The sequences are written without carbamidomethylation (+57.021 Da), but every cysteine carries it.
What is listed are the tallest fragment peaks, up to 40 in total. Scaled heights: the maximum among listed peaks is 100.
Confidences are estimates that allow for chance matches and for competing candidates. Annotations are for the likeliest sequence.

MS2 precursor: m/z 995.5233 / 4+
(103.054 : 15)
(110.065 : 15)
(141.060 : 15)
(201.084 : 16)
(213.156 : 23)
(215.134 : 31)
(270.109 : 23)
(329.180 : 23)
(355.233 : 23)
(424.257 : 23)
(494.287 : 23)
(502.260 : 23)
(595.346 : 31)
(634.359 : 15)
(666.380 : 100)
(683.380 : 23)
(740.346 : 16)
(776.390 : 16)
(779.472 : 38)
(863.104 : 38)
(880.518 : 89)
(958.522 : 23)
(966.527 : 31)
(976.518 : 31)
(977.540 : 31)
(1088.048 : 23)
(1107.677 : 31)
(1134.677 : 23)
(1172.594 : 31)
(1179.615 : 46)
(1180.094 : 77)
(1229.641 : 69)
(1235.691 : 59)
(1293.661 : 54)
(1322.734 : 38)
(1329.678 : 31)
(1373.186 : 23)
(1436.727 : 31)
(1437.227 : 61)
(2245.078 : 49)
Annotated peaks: 329.180 (internal LNT), 595.346 (y(5)), 666.380 (y(6)), 779.472 (y(7)), 880.518 (y(8)), 977.540 (y(9)-NH3), 1179.615 (b(22)++), 1235.691 (y(12)), 1293.661 (b(24)++), 1322.734 (y(13)), 1436.727 (b(28)++), 1437.227 (b(28)++ isotope), 2245.078 (b(21))
Sequence: ITGFNFQTAPNKFEALAAHDALVEASGALNTLATSLFK, highly likely
Mods: none | Chemical formula: C181H280N46O55 | Bonds covered: 10 of 37 | Observed mass: 3978.064 Da

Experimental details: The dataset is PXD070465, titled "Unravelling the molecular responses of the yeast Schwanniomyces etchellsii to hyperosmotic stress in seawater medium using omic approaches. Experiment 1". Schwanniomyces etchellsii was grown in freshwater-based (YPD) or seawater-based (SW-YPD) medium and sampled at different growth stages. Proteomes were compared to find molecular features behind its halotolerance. Sample conditions: organism: Schwanniomyces etchellsii; strain: CECT 11406; material: yeast cells. Proteolytic enzyme: trypsin. Analysis was carried out on TripleTOF 6600+.